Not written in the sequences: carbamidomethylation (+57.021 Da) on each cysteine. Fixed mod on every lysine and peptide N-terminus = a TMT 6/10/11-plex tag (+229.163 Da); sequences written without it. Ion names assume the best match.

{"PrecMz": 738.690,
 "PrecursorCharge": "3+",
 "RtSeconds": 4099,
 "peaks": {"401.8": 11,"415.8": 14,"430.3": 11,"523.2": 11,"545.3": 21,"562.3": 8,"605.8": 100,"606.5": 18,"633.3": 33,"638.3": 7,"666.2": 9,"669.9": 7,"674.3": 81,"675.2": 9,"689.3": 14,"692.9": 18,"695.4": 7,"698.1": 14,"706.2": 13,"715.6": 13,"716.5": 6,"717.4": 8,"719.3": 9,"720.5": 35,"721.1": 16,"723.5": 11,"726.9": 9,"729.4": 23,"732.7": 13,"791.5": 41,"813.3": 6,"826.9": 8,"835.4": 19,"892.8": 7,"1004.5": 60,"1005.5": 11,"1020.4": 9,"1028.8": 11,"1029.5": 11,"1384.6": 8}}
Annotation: 605.8 b9(2+); 1004.5 y10; 791.5 b13(2+); 633.3 y6; 545.3 b3; 835.4 y16(2+); 692.9 y14(2+); 415.8 b5(2+); 732.7 precursor-18(3+); 1005.5 y10 isotope; 430.3 b2; 1020.4 b18(2+); 1384.6 y14; 562.3 y5; 669.9 b11(2+); 892.8 y17(2+); 813.3 b5-17
Peptide call: AEDREPPADGAQDATGTQR (strong, 90%)
PTMs: only the fixed ones | Bonds covered: 8 of 18 | Source protein: Ubiquitin carboxyl-terminal hydrolase 8 (Usp8, D3ZN39) | Observed mass: 2213.048 Da

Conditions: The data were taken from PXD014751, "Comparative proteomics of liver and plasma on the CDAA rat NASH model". The biological source of the sample is Rattus norvegicus. Digestion protease: trypsin. For these measurements the instrument was Orbitrap Fusion Lumos and fragmentation was done by CID. The fragment scans are low resolution (about ±0.5 m/z).